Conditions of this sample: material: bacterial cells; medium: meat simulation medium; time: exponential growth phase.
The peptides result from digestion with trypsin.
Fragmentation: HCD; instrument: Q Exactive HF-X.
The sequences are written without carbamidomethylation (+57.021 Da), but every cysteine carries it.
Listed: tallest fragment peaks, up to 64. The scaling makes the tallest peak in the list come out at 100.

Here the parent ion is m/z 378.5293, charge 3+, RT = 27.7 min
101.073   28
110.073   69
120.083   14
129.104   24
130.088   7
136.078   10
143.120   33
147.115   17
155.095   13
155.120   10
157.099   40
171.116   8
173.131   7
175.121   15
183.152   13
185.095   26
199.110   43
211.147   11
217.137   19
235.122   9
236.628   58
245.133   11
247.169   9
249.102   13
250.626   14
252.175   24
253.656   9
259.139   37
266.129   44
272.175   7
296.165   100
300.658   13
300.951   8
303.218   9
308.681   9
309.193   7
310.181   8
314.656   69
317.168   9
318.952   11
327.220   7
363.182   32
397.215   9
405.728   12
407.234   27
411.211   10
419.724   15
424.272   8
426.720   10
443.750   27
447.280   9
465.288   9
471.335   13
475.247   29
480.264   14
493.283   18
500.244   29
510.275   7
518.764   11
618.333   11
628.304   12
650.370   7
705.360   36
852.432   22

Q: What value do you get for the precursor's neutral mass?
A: Applying (m/z − 1.00728) × 3 yields 1132.566 Da.

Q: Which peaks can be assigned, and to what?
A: {"120.083": "imm(F)", "157.099": "a2", "175.121": "y1", "185.095": "b2", "303.218": "y2", "317.168": "y8+++", "411.211": "b4-H2O", "426.720": "y7++", "475.247": "y8++", "518.764": "y9++", "618.333": "y5", "705.360": "y6", "852.432": "y7"}

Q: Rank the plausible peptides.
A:
1. PSPFSGEEKR [99%]